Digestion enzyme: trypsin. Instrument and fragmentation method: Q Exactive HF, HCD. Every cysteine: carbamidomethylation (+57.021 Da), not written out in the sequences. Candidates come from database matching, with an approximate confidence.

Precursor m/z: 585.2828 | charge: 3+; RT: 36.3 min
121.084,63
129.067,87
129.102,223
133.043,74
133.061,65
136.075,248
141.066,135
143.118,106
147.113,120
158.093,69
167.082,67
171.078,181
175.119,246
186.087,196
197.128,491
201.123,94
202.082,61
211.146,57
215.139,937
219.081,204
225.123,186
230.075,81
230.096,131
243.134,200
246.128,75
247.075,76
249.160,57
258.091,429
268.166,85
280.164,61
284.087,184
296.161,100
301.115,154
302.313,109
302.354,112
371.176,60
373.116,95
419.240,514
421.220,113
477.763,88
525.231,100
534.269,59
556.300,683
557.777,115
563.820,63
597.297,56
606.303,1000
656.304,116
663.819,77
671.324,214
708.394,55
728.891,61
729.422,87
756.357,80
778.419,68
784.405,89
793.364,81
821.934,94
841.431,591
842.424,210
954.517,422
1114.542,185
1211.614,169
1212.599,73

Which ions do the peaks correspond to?
y1 +R (175.119), y3 +PF (419.240), y4 +H (556.300), y5 +D (671.324), y6 +L (784.405), y7 +G (841.431), y7 2+ (421.220), y8 +L (954.517), y8 2+ (477.763), y9 +C (1114.542), y9 2+ (557.777), y10 2+ +P (606.303), y11 2+ +D (663.819), y13 2+ +AN (756.357), b2 +EL (243.134), y1-NH3 (158.093), y10-H2O 2+ (597.297), b2-H2O (225.123), b3-H2O (296.161), b5-H2O (525.231), a2 (215.139), int. AN (186.087), int. ND-CO (202.082), int. ND (230.075), int. PC-CO (230.096), int. PC (258.091), int. AND (301.115), int. PCL (371.176), int. DPC (373.116), int. PCLGLD (656.304), immonium C(cam) (133.043)

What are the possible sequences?
ELANDPCLGLDHPFR 99%

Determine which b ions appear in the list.
b2.

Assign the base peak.
Identity of m/z 606.303: y10 2+ - the last 10 residues (PCLGLDHPFR), charge 2+.

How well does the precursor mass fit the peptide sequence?
The theoretical m/z is 585.2824, which gives an error of +0.7 ppm.

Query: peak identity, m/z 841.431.
The ion y7 accounts for m/z 841.431: the last 7 residues (GLDHPFR), charge 1+.